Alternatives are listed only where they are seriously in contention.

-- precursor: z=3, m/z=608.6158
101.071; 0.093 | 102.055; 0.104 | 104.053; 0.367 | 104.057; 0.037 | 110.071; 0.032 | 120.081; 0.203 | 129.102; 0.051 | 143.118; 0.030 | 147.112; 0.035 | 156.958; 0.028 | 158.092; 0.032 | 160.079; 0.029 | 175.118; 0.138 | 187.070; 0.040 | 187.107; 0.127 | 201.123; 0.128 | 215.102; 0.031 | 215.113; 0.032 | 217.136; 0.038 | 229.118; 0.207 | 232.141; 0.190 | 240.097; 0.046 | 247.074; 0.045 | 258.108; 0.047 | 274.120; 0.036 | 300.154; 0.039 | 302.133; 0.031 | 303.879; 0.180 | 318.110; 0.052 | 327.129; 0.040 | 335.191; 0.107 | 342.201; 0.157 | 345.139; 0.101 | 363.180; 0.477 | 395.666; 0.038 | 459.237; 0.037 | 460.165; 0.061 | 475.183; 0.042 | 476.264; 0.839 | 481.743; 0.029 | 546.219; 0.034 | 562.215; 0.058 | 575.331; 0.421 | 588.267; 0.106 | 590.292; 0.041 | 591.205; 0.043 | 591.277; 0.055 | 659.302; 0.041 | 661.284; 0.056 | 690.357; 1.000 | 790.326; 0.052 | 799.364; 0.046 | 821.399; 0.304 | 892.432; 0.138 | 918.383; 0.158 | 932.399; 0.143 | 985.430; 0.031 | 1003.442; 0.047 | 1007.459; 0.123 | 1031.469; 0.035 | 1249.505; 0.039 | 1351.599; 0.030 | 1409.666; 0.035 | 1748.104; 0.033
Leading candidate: LDLMDAGTDAMDVLMGR
Estimated probability: 99%
Alternatives: nothing close
Mods: none | Elemental formula: C74H126N20O27S3 | Theoretical neutral mass: 1822.8263 Da | Error: -0.4 ppm | Share of listed intensity explained: 74% | Bonds covered: 14 of 16 | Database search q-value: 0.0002 | Neutral mass: 1822.826 Da | Stretches of unproven order: L1-D2, G7-T8
Annotation: 104.053 is imm. M, 158.092 is y1-NH3, 175.118 is y1, 187.070 is DA internal, 187.107 is DV-CO internal, 201.123 is a2, 215.102 is DV internal, 215.113 is y2-NH3, 229.118 is b2, 232.141 is y2, 247.074 is MD internal, 318.110 is MDA internal, 342.201 is b3, 345.139 is DAGT internal, 363.180 is y3, 459.237 is y4-NH3, 475.183 is DLMD internal, 476.264 is y4, 575.331 is y5, 588.267 is b5, 659.302 is b6, 690.357 is y6, 799.364 is b8-H2O, 821.399 is y7, 892.432 is y8, 932.399 is b9, 985.430 is b10-H2O, 1003.442 is b10, 1007.459 is y9, 1249.505 is b12, 1351.599 is y13

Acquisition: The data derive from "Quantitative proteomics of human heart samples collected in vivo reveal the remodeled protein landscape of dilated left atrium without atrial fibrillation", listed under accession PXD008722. Organism(s): Homo sapiens. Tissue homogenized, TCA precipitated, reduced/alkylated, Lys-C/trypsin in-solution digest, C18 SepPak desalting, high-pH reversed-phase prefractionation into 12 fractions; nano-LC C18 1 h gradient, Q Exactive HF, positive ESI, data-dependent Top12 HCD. The sample: material: right atrium biopsy; clinical group: mitral valve regurgitation; fraction: 12. The digest was prepared with trypsin. Fragmentation by HCD.